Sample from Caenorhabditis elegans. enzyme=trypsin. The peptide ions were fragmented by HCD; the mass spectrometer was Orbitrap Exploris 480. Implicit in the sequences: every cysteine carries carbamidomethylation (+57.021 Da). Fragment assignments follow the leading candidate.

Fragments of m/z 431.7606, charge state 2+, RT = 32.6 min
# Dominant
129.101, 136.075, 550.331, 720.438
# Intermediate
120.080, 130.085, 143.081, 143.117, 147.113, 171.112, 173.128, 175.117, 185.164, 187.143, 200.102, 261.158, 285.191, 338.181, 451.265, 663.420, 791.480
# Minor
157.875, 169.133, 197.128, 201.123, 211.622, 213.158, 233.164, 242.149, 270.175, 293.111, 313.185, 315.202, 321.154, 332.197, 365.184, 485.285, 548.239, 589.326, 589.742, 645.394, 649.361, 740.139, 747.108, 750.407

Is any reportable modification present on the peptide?
Nope.

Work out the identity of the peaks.
* 175.12 = y1
* 338.18 = y2
* 451.27 = y3
* 550.33 = y4
* 663.42 = y5
* 720.44 = y6
* 791.48 = y7
* 143.08 = b2
* 200.10 = b3
* 313.19 = b4
* 321.15 = y2-NH3
* 285.19 = a4
* 143.12 = int GL-CO
* 171.11 = int GL
* 185.16 = int LV-CO
* 213.16 = int LV
* 242.15 = int AGL
* 136.08 = imm. Y

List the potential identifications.
* AAGLVIYR	99%

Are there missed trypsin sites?
Zero.

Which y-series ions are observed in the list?
y1, y2, y3, y4, y5, y6 and y7.

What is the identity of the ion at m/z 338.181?
For m/z 338.181, the assignment is y2: the last 2 residues (YR), charge 1+.

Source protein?
Bis(5'-nucleosyl)-tetraphosphatase [asymmetrical] (ndx-4, Q9U2M7), residues 5 to 12.